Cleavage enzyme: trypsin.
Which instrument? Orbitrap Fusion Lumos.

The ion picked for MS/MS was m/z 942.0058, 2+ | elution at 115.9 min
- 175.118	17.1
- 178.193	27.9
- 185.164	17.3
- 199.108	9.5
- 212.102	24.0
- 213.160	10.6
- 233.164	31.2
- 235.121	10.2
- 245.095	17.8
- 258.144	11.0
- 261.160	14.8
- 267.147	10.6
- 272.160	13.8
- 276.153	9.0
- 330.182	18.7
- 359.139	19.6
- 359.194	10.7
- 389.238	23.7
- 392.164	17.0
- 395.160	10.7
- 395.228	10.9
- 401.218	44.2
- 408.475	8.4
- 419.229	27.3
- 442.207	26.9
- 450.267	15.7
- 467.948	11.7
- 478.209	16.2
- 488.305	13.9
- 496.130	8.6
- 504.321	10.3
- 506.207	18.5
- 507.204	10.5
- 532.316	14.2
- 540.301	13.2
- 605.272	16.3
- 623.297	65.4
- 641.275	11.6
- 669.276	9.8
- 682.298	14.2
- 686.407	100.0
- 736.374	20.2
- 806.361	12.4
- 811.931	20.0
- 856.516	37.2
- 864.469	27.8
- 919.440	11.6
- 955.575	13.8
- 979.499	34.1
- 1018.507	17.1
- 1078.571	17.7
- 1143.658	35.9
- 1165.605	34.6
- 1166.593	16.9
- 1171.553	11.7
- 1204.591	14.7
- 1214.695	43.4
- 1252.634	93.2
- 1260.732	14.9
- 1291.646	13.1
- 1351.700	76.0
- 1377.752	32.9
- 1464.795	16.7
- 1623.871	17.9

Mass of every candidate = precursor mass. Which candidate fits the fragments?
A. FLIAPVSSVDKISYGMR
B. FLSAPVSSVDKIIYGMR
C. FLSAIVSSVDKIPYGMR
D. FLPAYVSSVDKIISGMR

C, peptide FLSAIVSSVDKIPYGMR.

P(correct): 0.99
Fragment ions: 175.118 (y1), 623.297 (y5), 736.374 (y6), 864.469 (y7), 979.499 (y8), 1078.571 (y9), 1165.605 (y10), 1252.634 (y11), 1351.700 (y12), 1464.795 (y13), 811.931 (y15(2+)), 261.160 (b2), 419.229 (b4), 532.316 (b5), 1260.732 (b12), 330.182 (b3-H2O), 401.218 (b4-H2O), 233.164 (a2), 504.321 (a5), 185.164 (IV-CO internal), 213.160 (IV internal), 272.160 (LSA internal)
Another precursor seems to contribute: GGPM[Oxidation]FYASTVGLPTVLEK, 2+, precursor 941.98. Ions: 212.102 (b3), 276.153 (y2), 359.139 (b4), 389.238 (y3), 488.305 (y4), 506.207 (b5), 686.407 (y6), 856.516 (y8), 1143.658 (y11), 1214.695 (y12)